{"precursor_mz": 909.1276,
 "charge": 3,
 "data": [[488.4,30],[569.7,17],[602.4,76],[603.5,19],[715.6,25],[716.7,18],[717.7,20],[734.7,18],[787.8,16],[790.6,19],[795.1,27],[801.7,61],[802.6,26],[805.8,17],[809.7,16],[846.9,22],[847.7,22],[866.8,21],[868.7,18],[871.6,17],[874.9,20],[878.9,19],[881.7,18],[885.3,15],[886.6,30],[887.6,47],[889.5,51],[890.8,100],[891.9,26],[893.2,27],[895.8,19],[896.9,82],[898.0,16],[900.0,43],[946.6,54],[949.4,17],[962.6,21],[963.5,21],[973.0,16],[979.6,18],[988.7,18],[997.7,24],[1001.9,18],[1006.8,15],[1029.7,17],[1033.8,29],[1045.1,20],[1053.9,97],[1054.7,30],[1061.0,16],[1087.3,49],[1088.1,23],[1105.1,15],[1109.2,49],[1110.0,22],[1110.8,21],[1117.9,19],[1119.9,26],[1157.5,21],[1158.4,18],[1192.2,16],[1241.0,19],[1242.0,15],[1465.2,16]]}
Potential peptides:
- PIDNGPPILAEAYLDISGSSINPSER	highly likely
Modifications: none | Calculated monoisotopic mass: 2724.3606 Da | Error: +0.1 ppm | Explained intensity: 34% | Bond coverage: 8 of 25 | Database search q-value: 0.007 | Measured neutral mass: 2724.361 Da
Fragment ions: 488.4 is y_4; 602.4 is y_5; 603.5 is y_5 M+1; 715.6 is y_6; 790.6 is b_15^2; 802.6 is y_7; 871.6 is y_8-H2O; 881.7 is b_17-H2O^2; 889.5 is y_8; 890.8 is b_17^2; 946.6 is y_9; 962.6 is b_19^2; 988.7 is b_10; 1053.9 is b_21-H2O^2; 1119.9 is b_22^2

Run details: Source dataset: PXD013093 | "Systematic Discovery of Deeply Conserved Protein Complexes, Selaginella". Source species: Selaginella moellendorffii. Sample conditions: run type: fraction series; material: green tissue; extract: native protein extract, size exclusion chromatography; fraction: SEC fraction 04. Protein cleavage by trypsin. The mass spectrometer used for acquisition was Orbitrap Fusion Lumos. Low-resolution MS/MS; allow 0.5 m/z on fragment masses.